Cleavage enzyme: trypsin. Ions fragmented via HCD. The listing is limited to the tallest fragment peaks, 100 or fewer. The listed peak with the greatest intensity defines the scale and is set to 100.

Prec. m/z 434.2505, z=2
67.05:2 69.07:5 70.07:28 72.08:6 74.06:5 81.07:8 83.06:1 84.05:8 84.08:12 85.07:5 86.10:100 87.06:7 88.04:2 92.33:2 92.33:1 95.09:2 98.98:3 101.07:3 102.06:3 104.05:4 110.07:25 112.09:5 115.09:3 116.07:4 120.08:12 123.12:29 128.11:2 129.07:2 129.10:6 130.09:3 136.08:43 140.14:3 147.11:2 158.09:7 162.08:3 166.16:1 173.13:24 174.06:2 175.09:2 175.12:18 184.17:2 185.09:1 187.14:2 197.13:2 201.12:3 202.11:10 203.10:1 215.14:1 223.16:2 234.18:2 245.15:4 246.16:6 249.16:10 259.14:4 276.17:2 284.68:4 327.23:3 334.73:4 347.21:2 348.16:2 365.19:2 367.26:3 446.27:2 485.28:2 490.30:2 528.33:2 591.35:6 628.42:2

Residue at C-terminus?
Arginine, symbol R.

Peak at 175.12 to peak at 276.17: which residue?
Measured gap 101.05 versus residue mass 101.05: a match to threonine (T).

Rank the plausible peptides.
IYTTITR (90%)

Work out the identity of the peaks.
74.06: immonium T, 86.10: immonium L/I, 112.09: immonium R-NH3, 136.08: immonium Y, 158.09: y1-NH3, 175.12: y1, 249.16: a2, 259.14: b2-H2O, 276.17: y2, 490.30: y4, 591.35: y5